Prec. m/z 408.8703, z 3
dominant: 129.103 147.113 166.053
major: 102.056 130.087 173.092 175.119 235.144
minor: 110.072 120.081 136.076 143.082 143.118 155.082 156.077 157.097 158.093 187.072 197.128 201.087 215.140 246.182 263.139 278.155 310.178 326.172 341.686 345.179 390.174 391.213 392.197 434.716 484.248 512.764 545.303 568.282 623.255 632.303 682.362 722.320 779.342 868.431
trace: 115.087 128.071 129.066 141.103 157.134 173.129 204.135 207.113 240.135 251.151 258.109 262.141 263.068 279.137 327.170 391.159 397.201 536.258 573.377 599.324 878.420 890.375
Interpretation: AEGVGEHNNAVK, 99%
PTMs: none
Calculated monoisotopic mass: 1223.5895 Da
Backbone bonds with an ion: 7 of 11
Measured neutral mass: 1223.589 Da
Order not fixed by the main ion series: A1-E2, G5-E6, N8-A10
Assigned peaks: 102.056 immonium E, 110.072 immonium H, 129.103 y1-H2O, 130.087 y1-NH3, 147.113 y1, 173.092 a2, 201.087 b2, 246.182 y2, 258.109 b3, 341.686 y6^2, 397.201 y7-H2O^2, 434.716 y8^2, 484.248 y9^2, 512.764 y10^2, 545.303 y5, 568.282 y11-H2O^2, 682.362 y6, 868.431 y8, 890.375 b9-H2O

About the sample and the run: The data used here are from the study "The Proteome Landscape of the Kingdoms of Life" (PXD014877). Automated in-StageTip (PreOmics iST) lysis, reduction and alkylation at 95 °C, trypsin/LysC digestion; eukaryotic peptides fractionated into 8 high-pH reversed-phase fractions; nanoLC on uPAC micropillar columns, label-free DDA on Q Exactive HF-X. Sample conditions: organism: Gallus gallus; fraction: high-pH fraction 7. Proteins were subjected to digestion with trypsin. Fragmented by HCD.